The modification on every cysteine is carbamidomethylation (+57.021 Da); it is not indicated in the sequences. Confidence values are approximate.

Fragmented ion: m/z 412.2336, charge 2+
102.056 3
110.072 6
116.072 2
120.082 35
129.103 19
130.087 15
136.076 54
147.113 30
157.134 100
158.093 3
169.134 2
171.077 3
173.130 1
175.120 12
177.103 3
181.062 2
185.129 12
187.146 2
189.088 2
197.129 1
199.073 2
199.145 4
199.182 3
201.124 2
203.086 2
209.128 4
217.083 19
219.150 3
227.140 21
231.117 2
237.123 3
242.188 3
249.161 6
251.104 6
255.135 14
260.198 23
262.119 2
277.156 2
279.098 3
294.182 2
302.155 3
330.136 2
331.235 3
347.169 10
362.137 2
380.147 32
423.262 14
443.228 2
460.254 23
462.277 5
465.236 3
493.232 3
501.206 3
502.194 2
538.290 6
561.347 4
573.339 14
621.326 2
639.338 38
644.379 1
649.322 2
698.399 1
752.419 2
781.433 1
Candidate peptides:
- AITDYLK: 0.99
Modified residues: none; Elemental formula: C38H62N8O12; Precursor mass error: +4.8 ppm; Explained intensity: 64%; Cleavages seen: 6 of 6; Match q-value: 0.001; Protein's organism: Candida albicans; Order taken from the database: none
Ion assignments: a2 = 157.134, immonium Y = 136.076, y5 = 639.338, int TDY = 380.147, y1 = 147.113, y2 = 260.198, y1-H2O = 129.103, int TD = 217.083, y1-NH3 = 130.087, y3 = 423.262, b2 = 185.129, int YL-CO = 249.161, int DY-CO = 251.104, y4 = 538.290, int DY = 279.098, y2-H2O = 242.188, int ITDY = 493.232, int TD-CO = 189.088, y6 = 752.419, int YL = 277.156, int TDY-H2O = 362.137, y5-H2O = 621.326, int TD-H2O = 199.073
Probable second peptide in the scan: GGFVMALK, 2+, precursor 411.73. Ions: b3 = 262.119, y3 = 331.235, y4 = 462.277, y5 = 561.347

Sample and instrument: The sample was prepared from Candida albicans. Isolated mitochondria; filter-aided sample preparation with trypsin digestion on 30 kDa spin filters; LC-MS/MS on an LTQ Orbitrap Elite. The peptides come from proteins digested with trypsin. Fragmentation was carried out by HCD, with LTQ Orbitrap Elite as the instrument.